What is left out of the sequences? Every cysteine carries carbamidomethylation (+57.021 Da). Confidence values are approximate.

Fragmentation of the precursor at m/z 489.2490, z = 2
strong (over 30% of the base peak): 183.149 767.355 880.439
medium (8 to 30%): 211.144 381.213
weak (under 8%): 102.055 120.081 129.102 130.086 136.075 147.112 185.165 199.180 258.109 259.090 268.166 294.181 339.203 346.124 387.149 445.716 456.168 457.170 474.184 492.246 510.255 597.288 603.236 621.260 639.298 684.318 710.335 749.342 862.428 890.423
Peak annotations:
- y1+, 147.112
- y2+, 294.181
- y3+, 381.213
- y4+, 510.255
- y5+, 639.298
- y6+, 710.335
- y7+, 767.355
- y8+, 880.439
- b2+, 211.144
- b3+, 268.166
- b4+, 339.203
- b6+, 597.288
- b7+, 684.318
- y1-H2O+, 129.102
- y1-NH3+, 130.086
- y4-H2O+, 492.246
- y7-H2O+, 749.342
- y8-H2O+, 862.428
- a2+, 183.149
- int(GAE), 258.109
- int(EE), 259.090
- int(EES), 346.124
- int(GAEE), 387.149
- imm(E), 102.055
- imm(F), 120.081
Best match: PIGAEESFK (high)
Modifications: none | Formula: C44H68N10O15 | Monoisotopic mass: 976.4866 Da | Precursor mass error: -3.2 ppm | Matched intensity: 95% | Bond coverage: 8 of 8 | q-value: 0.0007 | Cleavage: one end was not made by the enzyme | Residues whose order the peaks leave open: none

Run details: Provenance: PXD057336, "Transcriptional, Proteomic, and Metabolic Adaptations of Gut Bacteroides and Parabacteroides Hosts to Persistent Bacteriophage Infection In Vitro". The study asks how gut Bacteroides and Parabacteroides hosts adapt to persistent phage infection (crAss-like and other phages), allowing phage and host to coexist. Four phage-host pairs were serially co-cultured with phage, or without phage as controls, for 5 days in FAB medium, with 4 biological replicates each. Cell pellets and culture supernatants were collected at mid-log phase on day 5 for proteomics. The proteins were cleaved with trypsin. MS/MS on Orbitrap Exploris 480, fragmentation by HCD.